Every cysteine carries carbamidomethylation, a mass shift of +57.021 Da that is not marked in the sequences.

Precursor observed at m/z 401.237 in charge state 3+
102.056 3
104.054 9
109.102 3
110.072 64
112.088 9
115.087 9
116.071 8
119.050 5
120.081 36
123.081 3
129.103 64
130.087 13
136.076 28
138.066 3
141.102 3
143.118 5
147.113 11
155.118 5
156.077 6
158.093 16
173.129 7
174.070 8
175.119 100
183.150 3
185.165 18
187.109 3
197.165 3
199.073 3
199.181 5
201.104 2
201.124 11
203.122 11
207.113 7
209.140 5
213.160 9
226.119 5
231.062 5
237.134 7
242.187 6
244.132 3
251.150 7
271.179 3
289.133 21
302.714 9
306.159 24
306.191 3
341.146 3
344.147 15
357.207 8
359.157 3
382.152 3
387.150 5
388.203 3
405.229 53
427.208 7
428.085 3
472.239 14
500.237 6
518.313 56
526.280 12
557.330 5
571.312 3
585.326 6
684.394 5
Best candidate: LKDDLVIVMR - 0.98
PTMs: none | Molecular formula: C53H96N14O15S | Intensity explained: 49% | Cleavages seen: 7 of 9 | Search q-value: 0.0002 | Neutral mass: 1200.689 Da | Residues whose order the peaks leave open: L1-K2
Matched peaks:
175.119 y1 +R
306.159 y2 +M
405.229 y3 +V
518.313 y4 +I
242.187 b2 +LK
472.239 b4 +DD
585.326 b5 +L
684.394 b6 +V
158.093 y1-NH3
289.133 y2-NH3
388.203 y3-NH3
251.150 y4-NH3++
557.330 a5
185.165 LV-CO internal
213.160 LV internal
231.062 DD internal
244.132 KD internal
344.147 DDL internal
359.157 KDD internal
104.054 imm M
112.088 imm R-NH3

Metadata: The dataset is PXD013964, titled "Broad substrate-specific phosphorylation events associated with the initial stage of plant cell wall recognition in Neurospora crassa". The sample was prepared from Neurospora crassa. Sample details: strain: FGSC 2489; genotype: wild type; medium: Vogel's salts, pre-grown on 2% sucrose; treatment: glucomannodextrins; dose: 2 mM; time: 2 minute; extract: IMAC phosphopeptide enrichment. Proteolysis: trypsin. Mass spectrometer: Q Exactive.